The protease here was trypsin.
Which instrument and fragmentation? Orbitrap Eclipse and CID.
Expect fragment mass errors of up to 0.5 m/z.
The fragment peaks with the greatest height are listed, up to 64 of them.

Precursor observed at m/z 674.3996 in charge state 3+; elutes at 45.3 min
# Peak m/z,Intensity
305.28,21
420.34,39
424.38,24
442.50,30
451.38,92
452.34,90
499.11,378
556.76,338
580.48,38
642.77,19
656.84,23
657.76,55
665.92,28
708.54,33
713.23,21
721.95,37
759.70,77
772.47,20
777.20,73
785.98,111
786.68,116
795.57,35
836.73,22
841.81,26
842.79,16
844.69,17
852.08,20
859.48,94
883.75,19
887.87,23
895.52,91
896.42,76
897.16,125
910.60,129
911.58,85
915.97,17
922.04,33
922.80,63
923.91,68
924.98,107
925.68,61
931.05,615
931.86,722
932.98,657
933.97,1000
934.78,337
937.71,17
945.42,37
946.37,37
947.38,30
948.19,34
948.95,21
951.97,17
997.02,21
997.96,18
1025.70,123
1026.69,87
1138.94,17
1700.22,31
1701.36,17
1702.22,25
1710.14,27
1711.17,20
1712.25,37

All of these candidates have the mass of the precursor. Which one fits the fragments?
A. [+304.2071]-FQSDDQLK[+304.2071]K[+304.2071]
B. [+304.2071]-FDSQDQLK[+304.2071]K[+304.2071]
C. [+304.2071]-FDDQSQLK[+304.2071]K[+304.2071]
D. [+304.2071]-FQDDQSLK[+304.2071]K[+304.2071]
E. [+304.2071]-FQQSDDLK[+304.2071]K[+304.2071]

E
b and y ions with a match: 11 for A, 10 for B, 10 for C, 10 for D and 15 for E.

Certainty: very strong
Peak labels: y3^2 = 499.11 | y4^2 = 556.76 | b5 = 910.60 | b6 = 1025.70 | y1 = 451.38 | b6 M+1 = 1026.69 | b5 M+1 = 911.58 | y6^2 = 657.76 | b2 = 580.48 | b4 = 795.57 | b3 = 708.54 | y2^2 = 442.50 | a1 = 424.38 | y2 = 883.75